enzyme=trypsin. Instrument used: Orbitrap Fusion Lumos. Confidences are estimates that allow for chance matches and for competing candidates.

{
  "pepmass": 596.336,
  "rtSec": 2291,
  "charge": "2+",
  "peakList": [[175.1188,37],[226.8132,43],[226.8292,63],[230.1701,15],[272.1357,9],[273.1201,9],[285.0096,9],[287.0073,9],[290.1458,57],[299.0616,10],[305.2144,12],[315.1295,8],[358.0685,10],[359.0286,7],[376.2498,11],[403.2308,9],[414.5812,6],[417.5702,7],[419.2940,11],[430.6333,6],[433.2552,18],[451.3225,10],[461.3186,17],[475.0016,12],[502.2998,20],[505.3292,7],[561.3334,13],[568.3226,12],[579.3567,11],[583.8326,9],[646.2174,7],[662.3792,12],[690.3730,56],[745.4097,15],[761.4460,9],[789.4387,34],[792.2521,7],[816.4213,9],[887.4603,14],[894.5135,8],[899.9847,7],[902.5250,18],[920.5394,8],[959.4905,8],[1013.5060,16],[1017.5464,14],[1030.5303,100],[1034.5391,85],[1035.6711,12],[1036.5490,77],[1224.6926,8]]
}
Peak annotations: y1 at 175.1188, y2 at 290.1458, y3 at 403.2308, y4 at 502.2998, y7 at 816.4213, b1 at 376.2498, b3 at 561.3334, b4 at 690.3730, b5 at 789.4387, b6 at 902.5250, b7 at 1017.5464, y2-H2O at 272.1357, y2-NH3 at 273.1201, a4 at 662.3792, a5 at 761.4460, int(GQE) at 315.1295, whole tag at 305.2144
Possible identities:
* [+304.2071]-AGQEVLN[+0.9840]R (confidence 99%)
Elemental formula: C44[13C]7H87N13[15N]2O17; Calculated monoisotopic mass: 1190.6580 Da; Source protein: Large ribosomal subunit protein bL34 (rpmH, A0A150WQE0); Residues: 26-33; Species: Bdellovibrio bacteriovorus